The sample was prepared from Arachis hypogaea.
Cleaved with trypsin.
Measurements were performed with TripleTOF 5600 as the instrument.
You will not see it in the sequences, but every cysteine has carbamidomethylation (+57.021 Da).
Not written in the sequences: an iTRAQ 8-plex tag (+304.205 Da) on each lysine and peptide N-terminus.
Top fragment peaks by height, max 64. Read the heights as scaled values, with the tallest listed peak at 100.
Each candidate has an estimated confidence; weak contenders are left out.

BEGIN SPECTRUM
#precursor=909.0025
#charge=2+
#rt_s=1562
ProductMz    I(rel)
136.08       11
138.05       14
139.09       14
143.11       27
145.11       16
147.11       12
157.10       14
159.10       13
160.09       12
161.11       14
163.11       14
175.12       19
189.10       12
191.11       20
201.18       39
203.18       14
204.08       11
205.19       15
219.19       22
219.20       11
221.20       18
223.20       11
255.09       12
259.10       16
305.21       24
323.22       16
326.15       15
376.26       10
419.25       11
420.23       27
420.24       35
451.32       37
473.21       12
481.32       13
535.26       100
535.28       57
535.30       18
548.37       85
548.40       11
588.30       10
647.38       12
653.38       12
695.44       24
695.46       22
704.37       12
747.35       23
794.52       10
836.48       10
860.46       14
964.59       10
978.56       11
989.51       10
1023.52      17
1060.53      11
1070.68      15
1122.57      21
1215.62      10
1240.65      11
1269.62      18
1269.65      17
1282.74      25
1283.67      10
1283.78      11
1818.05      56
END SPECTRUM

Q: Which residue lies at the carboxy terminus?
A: K, lysine.

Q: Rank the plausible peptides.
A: DDPDLYVFPK
ID confidence: 0.99

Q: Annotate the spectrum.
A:
* 548.37 = y_2
* 451.32 = y_1
* 420.24 = b_1
* 1282.74 = y_8
* 695.44 = y_3
* 305.21 = tag ion
* 747.35 = b_4
* 1122.57 = b_7
* 1269.62 = b_8
* 136.08 = imm. Y
* 794.52 = y_4

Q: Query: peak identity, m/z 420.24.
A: The signal at m/z 420.24 is annotated b_1: the first residue (D), charge 1+.